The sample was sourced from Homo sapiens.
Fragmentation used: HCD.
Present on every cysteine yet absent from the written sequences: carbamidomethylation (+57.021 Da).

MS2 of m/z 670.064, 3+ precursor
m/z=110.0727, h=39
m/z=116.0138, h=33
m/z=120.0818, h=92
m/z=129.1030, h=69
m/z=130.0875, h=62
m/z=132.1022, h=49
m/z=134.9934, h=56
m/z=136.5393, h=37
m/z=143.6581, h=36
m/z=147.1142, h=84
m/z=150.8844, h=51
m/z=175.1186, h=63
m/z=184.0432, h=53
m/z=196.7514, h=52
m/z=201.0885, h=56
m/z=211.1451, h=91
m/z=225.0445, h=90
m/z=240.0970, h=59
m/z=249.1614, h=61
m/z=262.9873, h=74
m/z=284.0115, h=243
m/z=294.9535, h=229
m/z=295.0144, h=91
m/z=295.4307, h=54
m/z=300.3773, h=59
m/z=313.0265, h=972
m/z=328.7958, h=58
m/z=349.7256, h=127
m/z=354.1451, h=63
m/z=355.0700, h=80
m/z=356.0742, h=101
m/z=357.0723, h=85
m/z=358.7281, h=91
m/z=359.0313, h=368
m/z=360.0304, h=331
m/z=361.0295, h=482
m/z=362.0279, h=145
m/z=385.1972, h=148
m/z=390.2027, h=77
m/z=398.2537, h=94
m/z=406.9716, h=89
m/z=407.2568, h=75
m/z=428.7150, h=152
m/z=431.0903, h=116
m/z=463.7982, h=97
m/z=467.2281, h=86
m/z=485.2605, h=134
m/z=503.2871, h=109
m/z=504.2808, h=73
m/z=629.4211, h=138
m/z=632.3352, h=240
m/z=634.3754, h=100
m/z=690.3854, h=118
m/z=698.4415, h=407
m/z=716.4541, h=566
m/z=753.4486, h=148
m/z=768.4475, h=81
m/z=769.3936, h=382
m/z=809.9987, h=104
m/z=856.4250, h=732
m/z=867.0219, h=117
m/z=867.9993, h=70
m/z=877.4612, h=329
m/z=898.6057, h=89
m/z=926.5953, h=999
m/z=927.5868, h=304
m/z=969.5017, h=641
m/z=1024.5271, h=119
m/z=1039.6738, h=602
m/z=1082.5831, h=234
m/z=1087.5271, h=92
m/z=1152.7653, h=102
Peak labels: 110.07 is immonium H | 120.08 is immonium F | 129.10 is y1-H2O+ | 130.09 is y1-NH3+ | 147.11 is y1+ | 211.15 is int. PL | 349.73 is b6-H2O++ | 354.15 is int. SHE | 358.73 is b6++ | 385.20 is y6++ | 390.20 is y3+ | 398.25 is b7-H2O++ | 407.26 is b7++ | 428.72 is y7++ | 463.80 is b8++ | 467.23 is int. ISHE | 485.26 is y8++ | 503.29 is y4+ | 629.42 is b5+ | 632.34 is y5+ | 690.39 is y12++ | 698.44 is b6-H2O+ | 716.45 is b6+ | 753.45 is b13++ | 769.39 is y6+ | 810.00 is b14++ | 856.43 is y7+ | 867.02 is b15++ | 926.60 is b8+ | 969.50 is y8+ | 1039.67 is b9+ | 1082.58 is y9+ | 1152.77 is b10+
Ranked matches:
#1 RLFLVSPLIISHEINQ[Deamidated]K - 0.98
Molecular formula: C93H154N24O25
Monoisotopic mass: 2007.1517 Da
Intensity explained: 57%
Organism: Homo sapiens